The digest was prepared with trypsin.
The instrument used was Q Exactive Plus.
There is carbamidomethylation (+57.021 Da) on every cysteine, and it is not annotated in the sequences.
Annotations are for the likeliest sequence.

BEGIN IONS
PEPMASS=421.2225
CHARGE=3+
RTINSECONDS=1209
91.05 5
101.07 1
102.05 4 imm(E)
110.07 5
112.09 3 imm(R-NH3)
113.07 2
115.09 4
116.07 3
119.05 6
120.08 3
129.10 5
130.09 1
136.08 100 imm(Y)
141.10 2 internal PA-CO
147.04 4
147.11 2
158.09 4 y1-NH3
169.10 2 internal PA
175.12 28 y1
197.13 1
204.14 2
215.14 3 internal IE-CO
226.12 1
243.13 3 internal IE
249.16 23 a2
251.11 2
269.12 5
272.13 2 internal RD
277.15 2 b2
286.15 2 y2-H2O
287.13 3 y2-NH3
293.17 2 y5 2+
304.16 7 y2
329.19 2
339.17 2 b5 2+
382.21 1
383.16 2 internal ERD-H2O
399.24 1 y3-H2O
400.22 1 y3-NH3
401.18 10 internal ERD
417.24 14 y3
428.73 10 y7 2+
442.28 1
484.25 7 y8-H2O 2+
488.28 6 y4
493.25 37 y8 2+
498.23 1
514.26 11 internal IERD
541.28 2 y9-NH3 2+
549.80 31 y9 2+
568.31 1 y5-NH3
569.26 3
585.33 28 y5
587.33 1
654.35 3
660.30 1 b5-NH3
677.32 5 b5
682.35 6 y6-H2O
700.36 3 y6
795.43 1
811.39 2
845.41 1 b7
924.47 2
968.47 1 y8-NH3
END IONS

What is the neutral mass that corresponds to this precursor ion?
Taking the proton mass 1.00728 off the m/z and then multiplying by 3 gives 1260.646 Da.

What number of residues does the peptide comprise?
It has 10 residues.

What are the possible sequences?
YIERDPALER (high, 99%)